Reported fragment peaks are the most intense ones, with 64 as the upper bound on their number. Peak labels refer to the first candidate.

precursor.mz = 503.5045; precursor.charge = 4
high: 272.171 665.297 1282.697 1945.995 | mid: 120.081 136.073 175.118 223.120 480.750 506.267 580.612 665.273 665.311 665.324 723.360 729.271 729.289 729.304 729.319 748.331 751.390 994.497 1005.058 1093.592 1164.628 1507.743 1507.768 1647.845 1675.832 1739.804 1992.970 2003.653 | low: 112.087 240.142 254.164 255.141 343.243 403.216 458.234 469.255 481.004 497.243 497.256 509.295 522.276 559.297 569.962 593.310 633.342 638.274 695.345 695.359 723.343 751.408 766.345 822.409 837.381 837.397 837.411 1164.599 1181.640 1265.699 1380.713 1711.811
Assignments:
175.118 → y1
272.171 → y2
458.234 → y4
506.267 → y9++
1181.640 → y11
1282.697 → y12
569.962 → y15+++
729.304 → b5
1739.804 → b15
580.612 → b15+++
255.141 → y2-NH3
751.390 → y7-NH3
1093.592 → y10-NH3
1164.628 → y11-NH3
633.342 → y12-NH3++
1380.713 → y13-NH3
665.297 → b5-CH4SO
766.345 → b6-CH4SO
837.381 → b7-CH4SO
1675.832 → b15-CH4SO
497.243 → PGRGE internal
112.087 → immonium R-NH3
120.081 → immonium F
136.073 → immonium Y
Putative peptide: M(+15.99)RYFDTAVSRPGRGEPR
Match probability: 90%
PTMs: oxidation on M1
Formula: C85H135N29O26S
Theoretical neutral mass: 2009.9854 Da
Precursor error: +1.7 ppm
Bonds covered: 7 of 16
Residues the ladder does not order: M1-R2, Y3-D5, A7-V8, S9-R13, G14-E15

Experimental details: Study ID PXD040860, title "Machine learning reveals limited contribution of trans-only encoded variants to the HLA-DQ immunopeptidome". Origin (species): Homo sapiens. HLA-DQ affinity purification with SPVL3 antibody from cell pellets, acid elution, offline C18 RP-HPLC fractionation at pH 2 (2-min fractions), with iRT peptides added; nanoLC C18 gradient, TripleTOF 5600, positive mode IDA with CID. Recorded for this sample: run type: fraction series; strain: IHW09052; material: HLA-homozygous B lymphoblastoid cells; medium: RPMI with 15% fetal bovine serum and sodium pyruvate; extract: HLA-DQ-bound peptides (SPVL3 antibody affinity eluate); fraction: RP-HPLC fraction 19. The peptides under study were measured in the absence of a protease digestion step. The instrument was TripleTOF 5600.